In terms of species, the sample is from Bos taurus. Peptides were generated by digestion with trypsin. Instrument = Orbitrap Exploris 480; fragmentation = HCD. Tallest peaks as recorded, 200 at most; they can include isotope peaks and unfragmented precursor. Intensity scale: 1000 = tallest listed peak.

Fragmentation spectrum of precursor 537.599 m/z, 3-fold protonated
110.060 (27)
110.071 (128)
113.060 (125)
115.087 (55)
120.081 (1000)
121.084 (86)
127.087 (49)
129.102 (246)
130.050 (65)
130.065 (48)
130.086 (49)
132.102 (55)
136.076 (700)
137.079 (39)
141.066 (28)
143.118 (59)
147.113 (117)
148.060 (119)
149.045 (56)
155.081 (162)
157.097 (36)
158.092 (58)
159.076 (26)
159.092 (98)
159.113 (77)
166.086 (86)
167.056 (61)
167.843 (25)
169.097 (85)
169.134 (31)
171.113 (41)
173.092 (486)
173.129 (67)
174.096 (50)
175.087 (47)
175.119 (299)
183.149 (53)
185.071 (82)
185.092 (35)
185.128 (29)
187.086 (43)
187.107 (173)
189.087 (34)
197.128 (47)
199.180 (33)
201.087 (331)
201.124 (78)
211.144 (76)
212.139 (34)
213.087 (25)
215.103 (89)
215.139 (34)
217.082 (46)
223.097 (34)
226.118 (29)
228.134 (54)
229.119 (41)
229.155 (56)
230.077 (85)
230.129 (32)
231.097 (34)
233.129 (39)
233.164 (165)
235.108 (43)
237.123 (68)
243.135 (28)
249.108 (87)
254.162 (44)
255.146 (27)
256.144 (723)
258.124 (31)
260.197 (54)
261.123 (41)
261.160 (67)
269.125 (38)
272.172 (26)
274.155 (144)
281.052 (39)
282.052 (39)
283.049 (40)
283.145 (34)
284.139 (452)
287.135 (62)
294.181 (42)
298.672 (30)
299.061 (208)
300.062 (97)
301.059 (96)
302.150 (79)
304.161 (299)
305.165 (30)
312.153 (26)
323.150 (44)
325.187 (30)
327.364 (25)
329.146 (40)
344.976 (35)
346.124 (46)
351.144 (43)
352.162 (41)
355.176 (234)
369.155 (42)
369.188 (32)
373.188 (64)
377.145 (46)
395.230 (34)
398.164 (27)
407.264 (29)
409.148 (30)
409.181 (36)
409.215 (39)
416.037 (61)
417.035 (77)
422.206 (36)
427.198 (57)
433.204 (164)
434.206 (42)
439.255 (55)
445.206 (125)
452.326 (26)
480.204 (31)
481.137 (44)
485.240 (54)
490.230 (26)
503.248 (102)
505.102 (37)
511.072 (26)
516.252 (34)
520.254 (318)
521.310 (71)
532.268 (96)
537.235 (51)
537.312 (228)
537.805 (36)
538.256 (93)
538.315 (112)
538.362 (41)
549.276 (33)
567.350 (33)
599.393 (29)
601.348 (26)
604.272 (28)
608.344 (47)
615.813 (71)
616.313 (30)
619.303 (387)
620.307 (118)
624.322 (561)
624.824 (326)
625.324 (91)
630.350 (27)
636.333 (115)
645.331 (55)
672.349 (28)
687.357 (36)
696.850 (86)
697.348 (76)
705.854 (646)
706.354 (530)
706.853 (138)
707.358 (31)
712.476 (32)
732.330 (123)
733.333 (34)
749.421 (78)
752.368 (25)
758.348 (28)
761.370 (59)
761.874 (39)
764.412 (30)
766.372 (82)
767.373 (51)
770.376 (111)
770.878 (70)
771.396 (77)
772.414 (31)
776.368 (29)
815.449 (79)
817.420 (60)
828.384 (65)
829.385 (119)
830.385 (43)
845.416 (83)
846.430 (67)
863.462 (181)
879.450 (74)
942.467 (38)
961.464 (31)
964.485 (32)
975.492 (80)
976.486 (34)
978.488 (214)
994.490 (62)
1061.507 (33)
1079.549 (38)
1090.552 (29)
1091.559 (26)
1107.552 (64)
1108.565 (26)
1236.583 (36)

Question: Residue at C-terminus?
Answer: R, that is, arginine.

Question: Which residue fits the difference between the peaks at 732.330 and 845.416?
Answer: Measured gap 113.086 versus residue mass 113.084: a match to leucine or isoleucine (L/I).

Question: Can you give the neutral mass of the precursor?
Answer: A neutral mass of 1609.775 Da follows from (m/z − 1.00728) × 3.

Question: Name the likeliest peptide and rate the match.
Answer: AEYPRDLFSVEER
Match confidence: very strong, 99%

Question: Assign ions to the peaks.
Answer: 120.081 [imm. F] | 121.084 [imm. F isotope] | 136.076 [imm. Y] | 137.079 [imm. Y isotope] | 158.092 [y1-NH3+] | 159.113 [internal SV-CO] | 169.097 [internal SV-H2O] | 173.092 [a2+] | 174.096 [a2+ isotope] | 175.119 [y1+] | 187.107 [internal SV] | 201.087 [b2+] | 201.124 [internal DL-CO] | 229.119 [internal DL] | 233.129 [internal YP-CO] | 233.164 [internal LF-CO] | 235.108 [internal FS] | 254.162 [internal PR] | 258.124 [y4-NH3++] | 261.123 [internal YP] | 261.160 [internal LF] | 287.135 [y2-NH3+] | 304.161 [y2+] | 305.165 [y2+ isotope] | 369.188 [internal PRD] | 433.204 [y3+] | 434.206 [y3+ isotope] | 532.268 [y4+] | 615.813 [y10-NH3++] | 616.313 [y10-NH3++ isotope] | 619.303 [y5+] | 620.307 [y5+ isotope] | 624.322 [y10++] | 624.824 [y10++ isotope] | 625.324 [y10++ 2nd isotope] | 696.850 [y11-H2O++] | 697.348 [y11-H2O++ isotope] | 705.854 [y11++] | 706.354 [y11++ isotope] | 706.853 [y11++ 2nd isotope] | 707.358 [y11++ 3rd isotope] | 732.330 [b6+] | 733.333 [b6+ isotope] | 761.370 [y12-H2O++] | 761.874 [y12-H2O++ isotope] | 766.372 [y6+] | 767.373 [y6+ isotope] | 770.376 [y12++] | 770.878 [y12++ isotope] | 817.420 [a7+] | 828.384 [b7-NH3+] | 845.416 [b7+] | 879.450 [y7+] | 994.490 [y8+] | 1061.507 [b9-H2O+]